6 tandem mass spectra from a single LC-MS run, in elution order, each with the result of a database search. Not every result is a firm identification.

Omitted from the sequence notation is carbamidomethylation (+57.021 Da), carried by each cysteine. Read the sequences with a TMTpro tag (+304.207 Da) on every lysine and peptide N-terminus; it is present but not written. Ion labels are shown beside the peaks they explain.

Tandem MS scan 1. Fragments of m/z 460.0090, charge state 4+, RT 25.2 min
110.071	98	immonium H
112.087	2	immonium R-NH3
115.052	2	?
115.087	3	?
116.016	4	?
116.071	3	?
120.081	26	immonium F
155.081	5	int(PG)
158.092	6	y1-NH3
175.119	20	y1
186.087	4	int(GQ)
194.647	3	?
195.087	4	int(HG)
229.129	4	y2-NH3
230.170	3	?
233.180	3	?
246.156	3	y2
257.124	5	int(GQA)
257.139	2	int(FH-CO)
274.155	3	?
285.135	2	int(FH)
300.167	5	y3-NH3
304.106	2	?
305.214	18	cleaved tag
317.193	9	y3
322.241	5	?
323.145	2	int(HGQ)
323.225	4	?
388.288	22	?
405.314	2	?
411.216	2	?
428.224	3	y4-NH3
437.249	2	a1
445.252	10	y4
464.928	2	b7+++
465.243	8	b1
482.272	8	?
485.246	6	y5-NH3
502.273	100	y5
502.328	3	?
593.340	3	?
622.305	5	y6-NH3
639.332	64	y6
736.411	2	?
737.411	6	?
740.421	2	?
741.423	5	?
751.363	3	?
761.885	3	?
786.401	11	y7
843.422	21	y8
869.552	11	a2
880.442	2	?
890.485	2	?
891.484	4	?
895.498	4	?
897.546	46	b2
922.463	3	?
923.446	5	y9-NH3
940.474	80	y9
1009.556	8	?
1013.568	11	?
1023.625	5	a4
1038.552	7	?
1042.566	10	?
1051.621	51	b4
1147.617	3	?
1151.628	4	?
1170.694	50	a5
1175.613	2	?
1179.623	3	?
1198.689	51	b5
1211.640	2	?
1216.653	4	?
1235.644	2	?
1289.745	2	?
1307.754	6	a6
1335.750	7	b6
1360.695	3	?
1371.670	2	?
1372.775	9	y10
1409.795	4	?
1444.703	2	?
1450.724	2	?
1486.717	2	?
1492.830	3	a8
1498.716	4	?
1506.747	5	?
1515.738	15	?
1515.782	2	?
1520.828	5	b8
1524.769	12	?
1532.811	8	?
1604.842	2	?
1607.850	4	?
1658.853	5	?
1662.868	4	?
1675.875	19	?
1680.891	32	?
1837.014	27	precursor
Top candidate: CKPGFHGQAAR (99%)
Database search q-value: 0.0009

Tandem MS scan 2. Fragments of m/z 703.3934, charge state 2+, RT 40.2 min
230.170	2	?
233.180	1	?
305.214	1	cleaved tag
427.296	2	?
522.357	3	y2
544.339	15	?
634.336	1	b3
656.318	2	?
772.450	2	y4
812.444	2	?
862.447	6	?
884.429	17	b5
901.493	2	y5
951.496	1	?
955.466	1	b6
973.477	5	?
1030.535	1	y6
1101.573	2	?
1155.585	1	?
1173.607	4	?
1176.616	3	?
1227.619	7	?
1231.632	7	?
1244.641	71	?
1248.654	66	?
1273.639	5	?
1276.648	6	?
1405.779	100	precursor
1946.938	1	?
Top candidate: AEEIDAK and a sodium ion in place of a proton (+21.982 Da), position not fixed by the fragments (40%) / none of these (60%)

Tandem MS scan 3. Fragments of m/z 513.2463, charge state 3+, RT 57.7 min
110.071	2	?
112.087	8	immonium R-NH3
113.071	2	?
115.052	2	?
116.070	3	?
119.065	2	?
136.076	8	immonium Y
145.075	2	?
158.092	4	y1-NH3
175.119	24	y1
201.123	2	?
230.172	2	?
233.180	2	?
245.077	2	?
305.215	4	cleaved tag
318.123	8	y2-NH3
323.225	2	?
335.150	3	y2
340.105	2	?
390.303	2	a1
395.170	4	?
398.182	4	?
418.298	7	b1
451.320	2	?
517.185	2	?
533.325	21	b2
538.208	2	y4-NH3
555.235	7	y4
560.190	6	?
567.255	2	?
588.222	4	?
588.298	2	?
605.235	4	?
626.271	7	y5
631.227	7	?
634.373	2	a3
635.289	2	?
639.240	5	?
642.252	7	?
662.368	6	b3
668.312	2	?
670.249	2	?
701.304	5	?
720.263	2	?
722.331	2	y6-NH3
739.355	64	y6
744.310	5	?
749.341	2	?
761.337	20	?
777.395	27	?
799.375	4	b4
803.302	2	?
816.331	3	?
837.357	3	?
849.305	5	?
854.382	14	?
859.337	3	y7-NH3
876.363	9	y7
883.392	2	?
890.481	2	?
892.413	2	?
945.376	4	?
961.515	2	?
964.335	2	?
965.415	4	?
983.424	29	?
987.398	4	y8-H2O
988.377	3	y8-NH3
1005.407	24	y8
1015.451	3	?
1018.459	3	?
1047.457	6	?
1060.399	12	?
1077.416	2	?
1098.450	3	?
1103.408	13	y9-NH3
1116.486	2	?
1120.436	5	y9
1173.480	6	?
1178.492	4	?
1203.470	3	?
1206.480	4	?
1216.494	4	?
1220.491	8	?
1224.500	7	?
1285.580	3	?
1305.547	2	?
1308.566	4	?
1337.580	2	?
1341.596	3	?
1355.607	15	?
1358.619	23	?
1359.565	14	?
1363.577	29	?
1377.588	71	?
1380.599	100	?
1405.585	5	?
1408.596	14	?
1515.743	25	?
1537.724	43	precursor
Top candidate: LDEDLAGYCR + a sodium ion in place of a proton (+21.982 Da) (site open) (90%)

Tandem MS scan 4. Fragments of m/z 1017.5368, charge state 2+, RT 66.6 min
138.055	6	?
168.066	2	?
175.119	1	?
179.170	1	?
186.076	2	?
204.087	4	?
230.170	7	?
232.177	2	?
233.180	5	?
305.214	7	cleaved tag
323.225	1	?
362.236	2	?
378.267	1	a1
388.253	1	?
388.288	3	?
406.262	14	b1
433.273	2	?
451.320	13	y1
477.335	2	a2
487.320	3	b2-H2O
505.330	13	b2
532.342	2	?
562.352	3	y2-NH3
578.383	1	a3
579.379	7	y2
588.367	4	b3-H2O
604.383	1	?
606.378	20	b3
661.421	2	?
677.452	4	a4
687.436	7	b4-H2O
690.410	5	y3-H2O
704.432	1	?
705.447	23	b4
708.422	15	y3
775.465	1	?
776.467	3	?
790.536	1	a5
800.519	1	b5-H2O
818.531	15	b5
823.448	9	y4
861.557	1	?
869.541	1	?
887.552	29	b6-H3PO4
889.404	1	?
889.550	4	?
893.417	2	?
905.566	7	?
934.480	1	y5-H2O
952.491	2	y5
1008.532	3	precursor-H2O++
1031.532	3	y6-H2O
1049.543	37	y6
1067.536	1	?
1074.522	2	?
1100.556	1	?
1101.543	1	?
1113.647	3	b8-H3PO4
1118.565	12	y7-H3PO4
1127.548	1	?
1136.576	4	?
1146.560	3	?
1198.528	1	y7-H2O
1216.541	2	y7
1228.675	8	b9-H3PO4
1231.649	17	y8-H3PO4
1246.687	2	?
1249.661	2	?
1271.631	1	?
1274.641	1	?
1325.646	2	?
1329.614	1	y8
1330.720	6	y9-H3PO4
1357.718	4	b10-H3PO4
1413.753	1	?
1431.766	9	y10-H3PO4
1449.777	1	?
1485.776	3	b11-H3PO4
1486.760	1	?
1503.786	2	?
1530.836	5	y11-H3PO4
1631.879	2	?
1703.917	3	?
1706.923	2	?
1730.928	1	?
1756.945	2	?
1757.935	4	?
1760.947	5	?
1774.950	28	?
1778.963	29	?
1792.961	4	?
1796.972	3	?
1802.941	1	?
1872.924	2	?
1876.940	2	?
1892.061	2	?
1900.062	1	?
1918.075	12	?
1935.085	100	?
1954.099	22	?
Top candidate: TVTVIS(ph)PEDEQK (99%)
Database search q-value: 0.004

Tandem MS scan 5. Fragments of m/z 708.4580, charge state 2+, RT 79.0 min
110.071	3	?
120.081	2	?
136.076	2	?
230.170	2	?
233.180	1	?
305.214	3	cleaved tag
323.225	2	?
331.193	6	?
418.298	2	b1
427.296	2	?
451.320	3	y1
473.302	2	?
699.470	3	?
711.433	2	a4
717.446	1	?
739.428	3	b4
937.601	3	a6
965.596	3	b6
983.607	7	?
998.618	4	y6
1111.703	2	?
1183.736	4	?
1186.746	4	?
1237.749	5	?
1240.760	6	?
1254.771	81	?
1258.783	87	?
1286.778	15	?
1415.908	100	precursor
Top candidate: IGIEIIK + a sodium ion in place of a proton (+21.982 Da) (site open) (35%) / none of these (65%)

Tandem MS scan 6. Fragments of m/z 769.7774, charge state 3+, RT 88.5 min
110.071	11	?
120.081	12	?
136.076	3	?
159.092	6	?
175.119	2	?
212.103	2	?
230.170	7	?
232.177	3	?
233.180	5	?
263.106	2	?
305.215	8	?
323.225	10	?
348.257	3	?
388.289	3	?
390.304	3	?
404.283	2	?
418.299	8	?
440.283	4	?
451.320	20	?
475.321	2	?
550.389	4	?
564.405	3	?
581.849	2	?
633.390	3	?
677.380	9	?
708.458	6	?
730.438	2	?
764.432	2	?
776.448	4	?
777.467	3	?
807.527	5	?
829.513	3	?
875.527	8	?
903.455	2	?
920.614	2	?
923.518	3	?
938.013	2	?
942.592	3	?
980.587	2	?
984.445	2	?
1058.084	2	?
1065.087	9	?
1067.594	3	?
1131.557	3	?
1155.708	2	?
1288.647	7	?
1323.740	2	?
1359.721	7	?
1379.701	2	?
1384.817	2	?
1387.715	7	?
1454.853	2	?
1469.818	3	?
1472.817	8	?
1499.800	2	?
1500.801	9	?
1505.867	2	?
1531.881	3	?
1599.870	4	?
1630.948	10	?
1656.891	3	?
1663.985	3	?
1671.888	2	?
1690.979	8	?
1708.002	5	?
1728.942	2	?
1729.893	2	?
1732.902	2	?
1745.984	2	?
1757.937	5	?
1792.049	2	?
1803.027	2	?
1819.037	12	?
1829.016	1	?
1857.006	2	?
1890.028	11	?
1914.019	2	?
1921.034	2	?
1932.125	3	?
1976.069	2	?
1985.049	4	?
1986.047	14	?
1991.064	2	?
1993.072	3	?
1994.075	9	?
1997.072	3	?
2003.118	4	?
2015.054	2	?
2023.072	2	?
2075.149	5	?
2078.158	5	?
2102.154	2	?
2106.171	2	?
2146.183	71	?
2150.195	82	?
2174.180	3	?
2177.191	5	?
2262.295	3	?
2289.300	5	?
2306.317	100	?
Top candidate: unidentified

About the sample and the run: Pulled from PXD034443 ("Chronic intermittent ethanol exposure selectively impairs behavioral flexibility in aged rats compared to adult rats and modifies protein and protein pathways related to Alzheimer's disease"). This sample is of Rattus norvegicus origin. Experimental condition: material: hippocampus; time: aged (70 weeks old at start); tmt mix: ethanol gavage and water gavage rats; fraction: 14. Peptides were generated by digestion with trypsin. Instrument for these spectra: Q Exactive HF.